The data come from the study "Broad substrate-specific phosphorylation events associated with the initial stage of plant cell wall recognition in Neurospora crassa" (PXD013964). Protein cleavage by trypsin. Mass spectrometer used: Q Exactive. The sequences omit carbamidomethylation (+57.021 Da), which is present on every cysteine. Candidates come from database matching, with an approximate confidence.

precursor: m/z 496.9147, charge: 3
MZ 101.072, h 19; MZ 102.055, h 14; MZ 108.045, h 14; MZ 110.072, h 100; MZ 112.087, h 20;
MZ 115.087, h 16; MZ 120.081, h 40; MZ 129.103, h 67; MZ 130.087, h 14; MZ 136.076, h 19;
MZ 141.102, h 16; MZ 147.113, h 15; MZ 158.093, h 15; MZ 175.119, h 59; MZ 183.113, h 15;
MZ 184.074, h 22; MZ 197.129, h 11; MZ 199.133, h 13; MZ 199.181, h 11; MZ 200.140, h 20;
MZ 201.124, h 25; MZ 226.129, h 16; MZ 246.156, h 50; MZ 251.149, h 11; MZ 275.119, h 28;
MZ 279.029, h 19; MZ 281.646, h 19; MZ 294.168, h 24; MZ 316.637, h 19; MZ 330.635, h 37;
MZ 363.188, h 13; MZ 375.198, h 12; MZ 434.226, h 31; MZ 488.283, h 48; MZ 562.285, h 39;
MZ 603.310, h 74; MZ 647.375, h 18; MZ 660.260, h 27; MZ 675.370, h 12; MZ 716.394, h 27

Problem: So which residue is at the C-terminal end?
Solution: That is arginine (R).

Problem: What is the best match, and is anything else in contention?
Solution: {"RHS(ph)AQLIDLEAR": 0.99}

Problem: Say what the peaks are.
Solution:
immonium H 110.072
y5 603.310
y1 175.119
y2 246.156
y4 488.283
b5-H3PO4 562.285
b5 2+ 330.635
b4-H3PO4 434.226
y6 716.394
b5 660.260
b2 294.168
immonium R-NH3 112.087
b5-H3PO4 2+ 281.646
immonium Q 101.072
y1-NH3 158.093
immonium E 102.055
b3-H3PO4 363.188
y3 375.198
b6-H3PO4 675.370